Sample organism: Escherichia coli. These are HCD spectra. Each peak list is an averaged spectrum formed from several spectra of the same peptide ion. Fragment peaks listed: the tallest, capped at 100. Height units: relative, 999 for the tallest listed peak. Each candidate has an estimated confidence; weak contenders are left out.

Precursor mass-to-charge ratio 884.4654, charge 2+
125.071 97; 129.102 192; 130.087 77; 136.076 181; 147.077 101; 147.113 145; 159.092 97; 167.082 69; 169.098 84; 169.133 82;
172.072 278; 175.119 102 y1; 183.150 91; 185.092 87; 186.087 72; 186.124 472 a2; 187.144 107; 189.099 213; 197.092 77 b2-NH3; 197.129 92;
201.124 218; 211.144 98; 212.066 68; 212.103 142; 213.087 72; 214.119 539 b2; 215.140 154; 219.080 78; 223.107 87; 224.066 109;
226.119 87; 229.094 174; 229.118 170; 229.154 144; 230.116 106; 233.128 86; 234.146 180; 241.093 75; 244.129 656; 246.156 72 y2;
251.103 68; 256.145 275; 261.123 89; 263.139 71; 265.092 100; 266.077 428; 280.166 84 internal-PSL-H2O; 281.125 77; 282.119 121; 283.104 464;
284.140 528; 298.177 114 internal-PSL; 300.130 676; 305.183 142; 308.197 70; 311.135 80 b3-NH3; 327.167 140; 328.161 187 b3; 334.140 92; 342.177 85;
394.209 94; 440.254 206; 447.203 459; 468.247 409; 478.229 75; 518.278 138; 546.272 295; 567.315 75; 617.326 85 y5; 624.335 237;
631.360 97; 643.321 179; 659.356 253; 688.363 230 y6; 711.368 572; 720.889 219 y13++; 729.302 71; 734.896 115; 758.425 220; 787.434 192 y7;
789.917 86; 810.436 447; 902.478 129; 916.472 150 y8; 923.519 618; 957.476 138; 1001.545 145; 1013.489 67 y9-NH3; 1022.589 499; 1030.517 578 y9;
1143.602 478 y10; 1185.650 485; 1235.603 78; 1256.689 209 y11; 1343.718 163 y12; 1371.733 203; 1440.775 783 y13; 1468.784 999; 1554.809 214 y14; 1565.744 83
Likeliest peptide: NVNPSLINEVAEEIAR
Match confidence: high
Elemental formula: C75H126N22O27
Monoisotopic mass: 1766.9163 Da
Share of listed intensity explained: 25%
Backbone bonds with an ion: 12 of 15
Organism: Escherichia coli
Apparently also in the isolation window: NGQPWYVLVSGVYASK (2+, m/z 884.46): 147.113 is y1; 172.072 is b2; 234.146 is y2; 300.130 is b3; 305.183 is y3; 468.247 is y4; 567.315 is y5; 624.335 is y6; 711.368 is y7; 810.436 is y8; 923.519 is y9; 1022.589 is y10; 1185.650 is y11; 1371.733 is y12; 1468.784 is y13